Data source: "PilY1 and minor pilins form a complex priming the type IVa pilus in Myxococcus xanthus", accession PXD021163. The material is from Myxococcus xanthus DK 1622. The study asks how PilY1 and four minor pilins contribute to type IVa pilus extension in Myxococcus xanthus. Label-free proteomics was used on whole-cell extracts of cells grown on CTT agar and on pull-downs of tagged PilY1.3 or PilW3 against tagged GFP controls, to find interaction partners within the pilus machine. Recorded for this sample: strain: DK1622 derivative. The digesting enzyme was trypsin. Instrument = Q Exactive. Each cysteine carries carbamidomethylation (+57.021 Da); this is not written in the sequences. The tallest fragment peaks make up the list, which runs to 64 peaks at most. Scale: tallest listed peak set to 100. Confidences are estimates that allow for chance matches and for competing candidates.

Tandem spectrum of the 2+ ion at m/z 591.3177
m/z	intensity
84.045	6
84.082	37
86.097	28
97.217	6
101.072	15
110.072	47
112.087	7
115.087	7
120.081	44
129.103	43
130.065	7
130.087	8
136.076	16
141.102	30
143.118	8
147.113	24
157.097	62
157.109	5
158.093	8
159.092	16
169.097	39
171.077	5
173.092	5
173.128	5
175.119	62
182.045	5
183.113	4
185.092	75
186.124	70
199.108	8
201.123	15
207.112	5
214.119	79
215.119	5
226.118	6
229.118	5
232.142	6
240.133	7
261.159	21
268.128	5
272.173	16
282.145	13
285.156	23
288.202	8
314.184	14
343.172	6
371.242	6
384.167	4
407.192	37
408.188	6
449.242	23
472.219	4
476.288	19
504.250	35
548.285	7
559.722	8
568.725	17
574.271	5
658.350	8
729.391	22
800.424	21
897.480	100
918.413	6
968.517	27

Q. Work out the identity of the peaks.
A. 175.119: y1, 272.173: y2, 371.242: y3, 658.350: y6, 729.391: y7, 800.424: y8, 897.480: y9, 449.242: y9(2+), 968.517: y10, 214.119: b2, 285.156: b3, 157.109: y1-H2O, 158.093: y1-NH3, 268.128: b3-NH3, 186.124: a2, 240.133: internal-APA, 84.045: imm E-H2O, 112.087: imm R-NH3

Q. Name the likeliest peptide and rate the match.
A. NVAPAASAEVPR
Confidence: 99%

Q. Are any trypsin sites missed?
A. There are none.

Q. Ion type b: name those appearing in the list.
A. b2 and b3.